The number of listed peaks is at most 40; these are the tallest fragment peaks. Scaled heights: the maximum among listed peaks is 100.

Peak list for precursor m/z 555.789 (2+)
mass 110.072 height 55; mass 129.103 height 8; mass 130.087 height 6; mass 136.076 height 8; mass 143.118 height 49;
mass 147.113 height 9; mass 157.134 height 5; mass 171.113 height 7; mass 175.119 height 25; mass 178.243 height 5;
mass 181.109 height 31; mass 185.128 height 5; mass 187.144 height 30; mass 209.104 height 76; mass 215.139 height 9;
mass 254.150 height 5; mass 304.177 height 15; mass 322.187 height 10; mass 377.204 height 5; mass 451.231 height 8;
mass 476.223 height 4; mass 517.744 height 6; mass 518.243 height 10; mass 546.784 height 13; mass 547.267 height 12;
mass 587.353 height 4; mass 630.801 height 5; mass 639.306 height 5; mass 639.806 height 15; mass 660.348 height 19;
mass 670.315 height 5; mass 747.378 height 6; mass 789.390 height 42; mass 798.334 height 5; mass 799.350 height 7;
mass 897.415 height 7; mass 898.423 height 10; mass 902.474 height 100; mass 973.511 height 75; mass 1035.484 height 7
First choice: HAIELAWDR (near certain, 99%)
Modified residues: none | Chemical formula: C50H75N15O14 | Theoretical neutral mass: 1109.5618 Da | Matched intensity: 68% | Neutral mass: 1109.563 Da | Residues whose order the peaks leave open: W7-D8
Marked peaks:
  110.07 imm(H)
  157.13 internal-AI-CO
  175.12 y1
  181.11 a2
  185.13 internal-AI
  209.10 b2
  304.18 b3-H2O
  322.19 b3
  451.23 b4
  476.22 y3
  546.78 precursor-H2O^2
  547.27 y4
  660.35 y5
  789.39 y6
  902.47 y7
  973.51 y8

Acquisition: Species of origin: Moorella thermoacetica ATCC 39073. Sample details: strain: ATCC 39073. Digestion: trypsin. Tandem mass spectra were obtained on Orbitrap Fusion Lumos by means of HCD fragmentation.